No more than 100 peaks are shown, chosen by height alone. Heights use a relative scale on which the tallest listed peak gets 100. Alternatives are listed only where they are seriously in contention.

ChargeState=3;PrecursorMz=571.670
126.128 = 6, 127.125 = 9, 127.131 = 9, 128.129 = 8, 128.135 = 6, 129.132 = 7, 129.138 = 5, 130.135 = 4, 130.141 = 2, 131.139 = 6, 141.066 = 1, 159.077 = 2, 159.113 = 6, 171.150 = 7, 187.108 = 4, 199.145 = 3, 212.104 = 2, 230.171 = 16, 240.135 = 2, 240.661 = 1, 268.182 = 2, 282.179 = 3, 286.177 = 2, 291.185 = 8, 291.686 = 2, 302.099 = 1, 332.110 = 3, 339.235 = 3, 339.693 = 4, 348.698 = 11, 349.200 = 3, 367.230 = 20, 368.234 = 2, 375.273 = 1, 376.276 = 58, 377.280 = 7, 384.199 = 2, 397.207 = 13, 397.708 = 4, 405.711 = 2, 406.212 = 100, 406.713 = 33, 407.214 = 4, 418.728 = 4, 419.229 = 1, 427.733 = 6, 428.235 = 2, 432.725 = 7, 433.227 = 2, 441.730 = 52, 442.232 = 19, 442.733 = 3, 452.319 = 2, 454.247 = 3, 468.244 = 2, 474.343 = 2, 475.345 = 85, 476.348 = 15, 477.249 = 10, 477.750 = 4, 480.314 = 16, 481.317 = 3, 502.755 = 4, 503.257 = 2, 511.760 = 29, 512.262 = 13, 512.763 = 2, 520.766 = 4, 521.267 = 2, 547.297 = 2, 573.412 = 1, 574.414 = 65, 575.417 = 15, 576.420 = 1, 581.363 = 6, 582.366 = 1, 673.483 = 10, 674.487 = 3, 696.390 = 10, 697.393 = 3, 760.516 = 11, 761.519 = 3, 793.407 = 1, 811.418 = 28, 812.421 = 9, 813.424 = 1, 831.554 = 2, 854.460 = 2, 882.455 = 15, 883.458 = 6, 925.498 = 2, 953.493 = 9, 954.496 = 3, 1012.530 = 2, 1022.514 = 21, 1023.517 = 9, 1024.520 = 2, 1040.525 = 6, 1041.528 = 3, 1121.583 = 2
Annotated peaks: 126.128 (reporter), 127.125 (reporter), 127.131 (reporter), 128.129 (reporter), 128.135 (reporter), 129.132 (reporter), 129.138 (reporter), 130.135 (reporter), 130.141 (reporter), 131.139 (reporter), 141.066 (int(AS-H2O)), 159.077 (int(AS)), 159.113 (int(SV-CO)), 171.150 (int(VV-CO)), 187.108 (int(SV)), 199.145 (int(VV)), 230.171 (whole tag), 240.661 (b2 2+), 282.179 (b3-H2O 2+), 286.177 (int(SVV)), 291.185 (b3 2+), 291.686 (b3 2+ iso1), 302.099 (int(DDA)), 332.110 (int(TDD)), 339.235 (a1), 339.693 (b4-H2O 2+), 348.698 (b4 2+), 349.200 (b4 2+ iso1), 367.230 (b1), 368.234 (b1 iso1), 376.276 (y1), 377.280 (y1 iso1), 397.207 (b5-H2O 2+), 397.708 (b5-H2O 2+ iso1), 406.212 (b5 2+), 406.713 (b5 2+ iso1), 407.214 (b5 2+ iso2), 432.725 (b6-H2O 2+), 433.227 (b6-H2O 2+ iso1), 441.730 (b6 2+), 442.232 (b6 2+ iso1), 442.733 (b6 2+ iso2), 452.319 (a2), 468.244 (b7-H2O 2+), 475.345 (y2), 476.348 (y2 iso1), 477.249 (b7 2+), 477.750 (b7 2+ iso1), 480.314 (b2), 481.317 (b2 iso1), 511.760 (b8-H2O 2+), 512.262 (b8-H2O 2+ iso1), 512.763 (b8-H2O 2+ iso2), 520.766 (b8 2+), 521.267 (b8 2+ iso1), 574.414 (y3), 575.417 (y3 iso1), 576.420 (y3 iso2), 581.363 (b3), 582.366 (b3 iso1), 673.483 (y4), 674.487 (y4 iso1), 696.390 (b4), 697.393 (b4 iso1), 760.516 (y5), 761.519 (y5 iso1), 793.407 (b5-H2O), 811.418 (b5), 812.421 (b5 iso1), 813.424 (b5 iso2), 831.554 (y6), 854.460 (a6), 882.455 (b6), 883.458 (b6 iso1), 925.498 (a7), 953.493 (b7), 954.496 (b7 iso1), 1012.530 (a8), 1022.514 (b8-H2O), 1023.517 (b8-H2O iso1), 1024.520 (b8-H2O iso2), 1040.525 (b8), 1041.528 (b8 iso1), 1121.583 (b9-H2O)
Candidates:
- [TMT6plex]-HLTDDAASVVVK[TMT6plex] [99%]
Molecular formula: C70[13C]8H131N17[15N]2O23
Monoisotopic mass: 1711.9874 Da
Protein's organism: Drosophila melanogaster
Observed mass: 1711.988 Da
Residues whose order the peaks leave open: none

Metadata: The sample was sourced from Drosophila melanogaster. The sample: run type: fraction series; strain: w1118; material: thorax (skeletal muscle), male; mixed conditions: age 1 week and 8 weeks; fraction: 15. Digestion enzyme: trypsin. Mass spectrometer: Orbitrap Fusion. Fragmentation method: HCD.